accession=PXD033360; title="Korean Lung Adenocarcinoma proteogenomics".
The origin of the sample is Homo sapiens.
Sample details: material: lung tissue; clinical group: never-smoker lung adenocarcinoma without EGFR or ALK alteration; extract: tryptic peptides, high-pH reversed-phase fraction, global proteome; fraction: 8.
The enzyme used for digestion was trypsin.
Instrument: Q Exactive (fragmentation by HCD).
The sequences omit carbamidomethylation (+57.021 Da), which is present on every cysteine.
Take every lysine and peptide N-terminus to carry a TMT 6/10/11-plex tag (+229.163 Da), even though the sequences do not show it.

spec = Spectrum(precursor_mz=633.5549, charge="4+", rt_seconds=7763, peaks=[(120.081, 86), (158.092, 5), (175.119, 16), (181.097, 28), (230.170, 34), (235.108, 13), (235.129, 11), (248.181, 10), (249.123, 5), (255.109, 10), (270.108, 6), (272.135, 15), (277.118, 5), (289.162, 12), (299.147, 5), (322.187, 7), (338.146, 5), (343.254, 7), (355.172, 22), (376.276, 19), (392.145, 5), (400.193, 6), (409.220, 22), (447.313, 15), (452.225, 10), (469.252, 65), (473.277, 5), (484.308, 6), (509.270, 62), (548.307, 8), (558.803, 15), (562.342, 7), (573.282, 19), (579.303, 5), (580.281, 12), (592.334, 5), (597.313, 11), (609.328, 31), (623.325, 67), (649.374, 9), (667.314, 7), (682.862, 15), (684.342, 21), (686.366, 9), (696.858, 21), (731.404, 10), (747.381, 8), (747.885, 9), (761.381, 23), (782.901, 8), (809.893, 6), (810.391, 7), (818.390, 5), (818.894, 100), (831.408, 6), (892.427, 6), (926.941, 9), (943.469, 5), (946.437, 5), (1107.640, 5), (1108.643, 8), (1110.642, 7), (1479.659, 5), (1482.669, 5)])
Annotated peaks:
immonium F 120.081
y1-NH3 158.092
y1 175.119
tag ion 230.170
internal FS 235.108
internal EF-CO 249.123
internal PGD 270.108
y2-NH3 272.135
internal EF 277.118
y2 289.162
internal FED 392.145
y4-CH4SO 469.252
b8^2 509.270
b9^2 558.803
b4 592.334
y5-CH4SO 597.313
b10^2 623.325
y6-CH4SO 684.342
b11^2 696.858
b5-NH3 731.404
b12^2 761.381
b13-H2O^2 809.893
b13-H2O^2 M+1 810.391
b13^2 818.894
y7-CH4SO 831.408
b14^2 892.427
b15-H2O^2 926.941
y8-CH4SO 946.437
Possible peptides: {"SGFARPGDVEFEDFSQPM[+15.9949]NR": 0.90}
Chemical formula: C107[13C]4H164N29[15N]O36S | Monoisotopic mass: 2530.1750 Da | Precursor error: +6.1 ppm | Explained intensity: 63% | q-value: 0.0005 | Source protein: Cdc42-interacting protein 4 (TRIP10, Q15642) | Species: Homo sapiens | Observed mass: 2530.190 Da | Order not shown by the fragments: S1-A4, R5-D8, S15-M18